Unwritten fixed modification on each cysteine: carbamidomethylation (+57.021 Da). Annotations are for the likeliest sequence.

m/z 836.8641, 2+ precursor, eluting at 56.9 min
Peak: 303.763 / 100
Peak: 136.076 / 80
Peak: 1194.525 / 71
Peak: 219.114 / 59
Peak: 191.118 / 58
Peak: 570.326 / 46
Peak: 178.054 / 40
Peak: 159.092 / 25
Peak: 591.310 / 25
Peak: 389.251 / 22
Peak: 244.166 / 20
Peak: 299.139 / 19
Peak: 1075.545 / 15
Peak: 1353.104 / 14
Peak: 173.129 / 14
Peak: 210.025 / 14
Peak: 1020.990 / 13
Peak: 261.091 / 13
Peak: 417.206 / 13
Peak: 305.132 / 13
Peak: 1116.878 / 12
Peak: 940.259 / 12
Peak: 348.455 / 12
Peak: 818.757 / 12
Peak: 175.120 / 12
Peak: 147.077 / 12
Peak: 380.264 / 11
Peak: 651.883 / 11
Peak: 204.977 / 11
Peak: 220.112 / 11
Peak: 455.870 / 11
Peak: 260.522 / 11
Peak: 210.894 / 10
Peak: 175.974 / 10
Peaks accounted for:
175.120 → y1+
389.251 → y3+
591.310 → y5+
1194.525 → y10+
219.114 → b2+
191.118 → a2+
Suggested sequence: FAMEPDEFDSDTLR
Conf.: good, 90%
Chemical formula: C72H105N17O27S; Monoisotopic mass: 1671.7087 Da; Mass error: +3.0 ppm; Cleavages seen: 5 of 13; Residues whose order the peaks leave open: F1-A2, M3-E4, P5-D9, S10-D11, T12-L13

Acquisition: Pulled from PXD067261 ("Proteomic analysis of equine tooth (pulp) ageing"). Source species: Equus caballus. Recorded for this sample: material: dental pulp of cheek tooth; extract: guanidine hydrochloride extract. Proteins were cut into peptides with trypsin. Instrument | Q Exactive HF.